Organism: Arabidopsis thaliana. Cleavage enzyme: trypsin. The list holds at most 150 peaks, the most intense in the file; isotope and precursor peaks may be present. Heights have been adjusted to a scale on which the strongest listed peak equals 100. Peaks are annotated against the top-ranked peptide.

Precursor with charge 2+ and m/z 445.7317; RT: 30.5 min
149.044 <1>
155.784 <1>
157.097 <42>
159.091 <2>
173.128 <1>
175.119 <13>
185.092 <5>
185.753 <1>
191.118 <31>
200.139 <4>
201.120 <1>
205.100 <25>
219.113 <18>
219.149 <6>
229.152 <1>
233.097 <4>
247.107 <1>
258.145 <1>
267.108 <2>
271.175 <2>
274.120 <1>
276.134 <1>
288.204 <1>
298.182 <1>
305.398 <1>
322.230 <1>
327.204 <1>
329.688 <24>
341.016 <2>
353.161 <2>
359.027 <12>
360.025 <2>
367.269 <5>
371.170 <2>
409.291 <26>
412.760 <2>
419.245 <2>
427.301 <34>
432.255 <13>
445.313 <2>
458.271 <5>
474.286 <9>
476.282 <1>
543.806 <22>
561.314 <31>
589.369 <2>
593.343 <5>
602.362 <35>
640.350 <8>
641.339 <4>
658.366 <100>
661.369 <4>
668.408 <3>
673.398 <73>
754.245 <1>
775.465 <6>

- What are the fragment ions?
  175.12 → y1
288.20 → y2
474.29 → y3
561.31 → y4
658.37 → y5
329.69 → y5(2+)
233.10 → b2
271.18 → y2-NH3
640.35 → y5-H2O
641.34 → y5-NH3
205.10 → a2
353.16 → int. PSW-H2O
371.17 → int. PSW
159.09 → imm. W

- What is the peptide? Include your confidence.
  TMPSWIR (almost certain, 99%)

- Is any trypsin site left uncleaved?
  None present.

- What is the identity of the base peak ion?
  Identity of m/z 658.366: y5 - the last 5 residues (PSWIR), charge 1+.

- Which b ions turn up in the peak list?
  b2.

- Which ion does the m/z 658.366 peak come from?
  The peak at m/z 658.366 is the ion y5, which here means the last 5 residues (PSWIR), charge 1+.